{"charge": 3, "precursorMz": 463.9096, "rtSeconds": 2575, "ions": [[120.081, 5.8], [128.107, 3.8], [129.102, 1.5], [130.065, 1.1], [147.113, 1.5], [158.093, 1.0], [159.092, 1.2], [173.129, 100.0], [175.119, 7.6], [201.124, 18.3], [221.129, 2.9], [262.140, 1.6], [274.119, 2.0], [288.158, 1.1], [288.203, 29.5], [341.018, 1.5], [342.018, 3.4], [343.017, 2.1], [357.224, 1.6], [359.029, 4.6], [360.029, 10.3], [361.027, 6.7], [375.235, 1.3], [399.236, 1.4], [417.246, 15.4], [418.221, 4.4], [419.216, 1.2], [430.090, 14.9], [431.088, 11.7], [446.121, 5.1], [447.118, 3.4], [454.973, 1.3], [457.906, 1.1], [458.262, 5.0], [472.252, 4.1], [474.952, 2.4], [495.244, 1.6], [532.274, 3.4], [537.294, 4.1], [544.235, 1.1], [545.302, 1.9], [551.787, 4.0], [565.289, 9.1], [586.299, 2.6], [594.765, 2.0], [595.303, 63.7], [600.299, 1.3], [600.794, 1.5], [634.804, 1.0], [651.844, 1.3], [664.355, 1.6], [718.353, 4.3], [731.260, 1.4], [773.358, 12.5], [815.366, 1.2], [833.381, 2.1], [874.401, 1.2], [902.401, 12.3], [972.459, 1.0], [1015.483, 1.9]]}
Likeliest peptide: SLSIRDWDEIR
Certainty: very strong
Chemical formula: C60H96N18O20 | Mass error: +1.5 ppm | Share of listed intensity explained: 64% | Species: Homo sapiens | Measured neutral mass: 1388.707 Da
What each peak is:
  158.093 y1-NH3
  159.092 immonium W
  173.129 a2
  175.119 y1
  201.124 b2
  288.158 b3
  288.203 y2
  357.224 int(SIR)
  399.236 y3-H2O
  417.246 y3
  457.906 precursor-H2O 3+
  472.252 int(SIRD)
  495.244 y7 2+
  532.274 y4
  551.787 y8 2+
  586.299 y9-H2O 2+
  595.303 y9 2+
  651.844 y10 2+
  718.353 y5
  815.366 y6-H2O
  833.381 y6
  972.459 y7-NH3

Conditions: Sample from Homo sapiens. The data were collected using HCD fragmentation.